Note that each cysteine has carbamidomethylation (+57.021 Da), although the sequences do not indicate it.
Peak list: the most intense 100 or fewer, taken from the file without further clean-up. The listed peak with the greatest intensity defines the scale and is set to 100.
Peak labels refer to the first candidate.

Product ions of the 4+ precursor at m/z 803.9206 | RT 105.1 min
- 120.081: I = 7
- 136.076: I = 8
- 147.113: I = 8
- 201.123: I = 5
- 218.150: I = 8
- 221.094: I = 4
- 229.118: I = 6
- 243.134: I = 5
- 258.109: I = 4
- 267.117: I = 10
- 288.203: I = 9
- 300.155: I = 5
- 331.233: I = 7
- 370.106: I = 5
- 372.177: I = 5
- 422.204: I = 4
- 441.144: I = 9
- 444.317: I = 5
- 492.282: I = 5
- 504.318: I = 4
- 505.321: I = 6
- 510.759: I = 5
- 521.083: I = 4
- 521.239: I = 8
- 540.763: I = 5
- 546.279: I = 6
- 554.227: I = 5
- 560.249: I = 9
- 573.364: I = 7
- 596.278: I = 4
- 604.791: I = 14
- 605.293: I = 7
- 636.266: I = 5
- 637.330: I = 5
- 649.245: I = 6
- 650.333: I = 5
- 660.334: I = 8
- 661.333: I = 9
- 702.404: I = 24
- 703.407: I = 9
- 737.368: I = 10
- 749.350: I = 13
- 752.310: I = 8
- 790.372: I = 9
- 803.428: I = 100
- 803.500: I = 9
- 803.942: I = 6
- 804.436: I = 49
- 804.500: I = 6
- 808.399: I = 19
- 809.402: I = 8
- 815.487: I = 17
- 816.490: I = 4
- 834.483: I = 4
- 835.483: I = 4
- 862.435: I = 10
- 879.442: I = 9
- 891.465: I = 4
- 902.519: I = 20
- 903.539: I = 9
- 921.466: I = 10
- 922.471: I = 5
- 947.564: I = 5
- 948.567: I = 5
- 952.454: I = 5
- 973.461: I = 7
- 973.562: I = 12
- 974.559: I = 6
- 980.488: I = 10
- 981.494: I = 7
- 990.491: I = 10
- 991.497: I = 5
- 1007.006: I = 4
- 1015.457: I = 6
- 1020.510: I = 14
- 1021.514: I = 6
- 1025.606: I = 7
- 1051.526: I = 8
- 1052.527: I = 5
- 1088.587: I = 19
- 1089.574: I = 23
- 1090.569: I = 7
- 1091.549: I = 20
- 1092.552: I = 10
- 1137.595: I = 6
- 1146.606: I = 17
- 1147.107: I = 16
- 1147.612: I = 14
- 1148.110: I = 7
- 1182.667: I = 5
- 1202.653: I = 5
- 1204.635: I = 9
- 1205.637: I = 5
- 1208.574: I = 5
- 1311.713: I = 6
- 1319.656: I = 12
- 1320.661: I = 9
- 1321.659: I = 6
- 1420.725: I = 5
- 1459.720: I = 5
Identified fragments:
* 147.11 = y1 +K
* 218.15 = y2 +A
* 331.23 = y3 +L
* 444.32 = y4 +L
* 573.36 = y5 +E
* 702.40 = y6 +E
* 815.49 = y7 +L
* 902.52 = y8 +S
* 973.56 = y9 +A
* 1088.59 = y10 +D
* 1146.61 = y22(2+)
* 521.24 = b6
* 921.47 = b10
* 201.12 = y2-17
* 1089.57 = y21-17(2+)
* 1137.60 = y22-18(2+)
* 790.37 = b9-18
* 300.16 = internal VEA
* 372.18 = internal LEE
* 136.08 = immonium Y
* 703.41 = y6 M+1
* 816.49 = y7 M+1
* 922.47 = b10 M+1
* 974.56 = y9 M+1
* 1147.11 = y22(2+) M+1
* 1147.61 = y22(2+) M+2
* 1148.11 = y22(2+) M+3
Likeliest peptide: AASGYASSLLPSAGPRPEVEALDASLEELLAK
ID confidence: secure, 99%
Other candidates: none in contention
PTMs: none | Chemical formula: C141H230N36O49 | Monoisotopic mass: 3211.6612 Da | Intensity explained: 30% | Backbone bonds with an ion: 12 of 31 | Organism: Mus musculus | Measured neutral mass: 3211.653 Da | Order taken from the database: A1-A6, S7-L10, P11-L22

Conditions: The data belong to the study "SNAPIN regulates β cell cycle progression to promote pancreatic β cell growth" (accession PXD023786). The specimen is from Mus musculus. The protein sample was treated with trypsin for digestion. Instrument and fragmentation method: Orbitrap Fusion Lumos, HCD.